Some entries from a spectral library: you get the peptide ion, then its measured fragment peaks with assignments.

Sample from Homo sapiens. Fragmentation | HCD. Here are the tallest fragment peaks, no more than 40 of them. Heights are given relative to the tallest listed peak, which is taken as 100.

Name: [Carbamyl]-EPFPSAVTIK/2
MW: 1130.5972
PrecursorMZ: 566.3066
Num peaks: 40
120.0808 16 F immonium
129.1025 5 y1-H2O
130.0862 4 y1-NH3
145.0610 6 a1
147.1131 8 y1
173.0561 11 b1
175.1192 3
181.0974 4
185.0925 3 internal-PS
187.1444 3
209.0927 5
217.1338 72 internal-PF-CO
225.0872 5
238.1190 4 internal-PSA-H2O
245.1289 20 internal-PF
253.0821 5
256.1297 9 internal-PSA
260.1974 4 y2
264.1424 3
270.1093 5 b2
327.2028 7
355.1979 12 internal-PSAV
358.2217 22 y7^2+
359.1942 2 internal-SAVT
361.2449 17 y3
431.7559 3 y8^2+
438.2345 16
452.2510 2
456.2454 11 internal-PSAVT
460.3145 6 y4
531.3505 7 y5
551.3195 9
569.3309 7 internal-PSAVTI
599.3179 3 internal-PFPSAV
618.3828 17 y6
682.3536 2
697.4264 5 y7-H2O
715.4356 100 y7
862.5047 13 y8
959.5571 12 y9
Reliability: 99%

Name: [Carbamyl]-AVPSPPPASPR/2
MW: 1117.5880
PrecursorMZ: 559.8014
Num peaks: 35
110.0720 4
113.1080 3
115.0509 5 b1
117.1150 2
120.0815 3
121.1221 2
126.0555 3
129.1027 4
136.0762 7
157.0977 9 internal-PS-CO
167.0819 5 internal-PS-H2O
169.1339 2
175.1199 3 y1
185.0927 10 internal-PS
186.1242 2 a2
195.1136 3 internal-PP
201.1836 2
214.1191 5 b2
221.8606 3
221.8740 2
257.0710 2
264.1350 2
264.1513 7 y5^2+
272.1721 2 y2
312.6776 32 y6^2+
361.2040 100 y7^2+
404.7202 3 y8^2+
453.2466 5 y9^2+
527.2949 16 y5
624.3478 22 y6
702.3145 1
721.4012 23 y7
808.4328 9 y8
818.4163 3
905.4860 33 y9
Reliability: 99%

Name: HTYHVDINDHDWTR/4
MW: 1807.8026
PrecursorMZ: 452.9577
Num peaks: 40
110.0714 100 H immonium
120.0808 5
129.1022 8
130.0649 3
136.0755 12 Y immonium
175.1186 10 y1
195.0880 3
201.1230 12
207.1123 8
217.1336 3
239.1134 8 b2
247.1177 5
256.1238 17
270.1211 9 b4^2+
276.1655 5 y2
296.1235 5
340.1400 7
357.6693 6 y5^2+
358.1552 4
368.1644 4 b6-H2O^2+
377.1685 10 b6^2+
379.2123 4
384.1669 3 b3-H2O
402.1783 7 b3
430.1718 3
462.2449 17 y3
469.8842 3 y11^3+
472.2067 4 y7^2+
511.2365 4 a4
521.2244 4 b4-H2O
528.7450 5 y8^2+
539.2363 10 b4
577.2708 16 y4
577.7508 3 y9-NH3^2+
586.2593 7 y9^2+
609.3337 4
660.3658 6
714.3304 5 y5
829.3575 3 y6
943.4008 5 y7
Reliability: 99%

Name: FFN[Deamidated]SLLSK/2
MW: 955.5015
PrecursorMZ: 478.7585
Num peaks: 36
110.0719 5
120.0812 100 F immonium
129.1026 8 y1-H2O
130.0866 3 y1-NH3
133.0863 2
136.0757 2
139.1231 5
141.1023 2
143.1187 2
147.1130 4 y1
167.1181 3
173.1286 3 internal-SL-CO
175.1188 3
187.1443 2
195.1127 2
199.1808 4 internal-LL-CO
201.1228 3 internal-SL
215.1393 4
216.1346 2 y2-H2O
227.1760 2 internal-LL
234.1454 9 y2
251.1504 2
267.1497 27 a2
298.1399 8 internal-N[Deamidated]SL-H2O
316.1513 6 internal-N[Deamidated]SL
347.2293 5 y3
401.2359 2
411.2244 2
429.2333 2 internal-N[Deamidated]SLL
460.3114 2 y4
547.3478 7 y5
644.3596 2 y6-H2O
645.3450 2 y6-NH3
662.3734 19 y6
677.3599 2
809.4407 5 y7
Reliability: 99%